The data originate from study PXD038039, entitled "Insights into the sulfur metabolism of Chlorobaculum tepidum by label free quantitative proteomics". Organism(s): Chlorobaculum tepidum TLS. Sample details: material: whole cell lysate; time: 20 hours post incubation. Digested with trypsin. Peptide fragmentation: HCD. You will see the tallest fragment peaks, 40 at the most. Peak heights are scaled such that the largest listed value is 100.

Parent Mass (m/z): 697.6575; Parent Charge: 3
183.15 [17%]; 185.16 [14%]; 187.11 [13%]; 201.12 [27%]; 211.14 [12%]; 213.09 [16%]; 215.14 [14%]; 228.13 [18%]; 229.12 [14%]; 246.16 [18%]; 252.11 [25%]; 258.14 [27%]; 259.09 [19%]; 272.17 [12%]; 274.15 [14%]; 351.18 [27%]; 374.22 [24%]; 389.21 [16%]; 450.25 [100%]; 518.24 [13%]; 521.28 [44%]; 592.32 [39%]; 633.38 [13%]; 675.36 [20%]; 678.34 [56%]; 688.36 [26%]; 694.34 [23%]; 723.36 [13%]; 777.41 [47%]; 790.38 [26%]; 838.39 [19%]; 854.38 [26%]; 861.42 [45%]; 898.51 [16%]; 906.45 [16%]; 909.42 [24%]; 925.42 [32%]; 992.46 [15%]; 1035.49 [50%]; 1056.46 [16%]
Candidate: HNVVPMVEEM(+15.99)ADMAFQAR (confidence 80%); else HNVVPMVEEMADM(+15.99)AFQAR (confidence 5%)
Observed mass: 2089.951 Da
Peak annotations (first sequence): 450.25 b4 | 678.34 b6 | 1035.49 b9 | 777.41 b7 | 521.28 y4 | 592.32 y5 | 201.12 internal-VE-CO | 351.18 b3 | 252.11 b2 | 374.22 y3 | 909.42 y8 | 259.09 internal-EE | 838.39 y7 | 246.16 y2 | 1056.46 y9 | 389.21 b7++ | 906.45 b8 | 992.46 y9-CH4SO | 229.12 internal-VE | 274.15 b5++ | 723.36 y6 | 518.24 b9++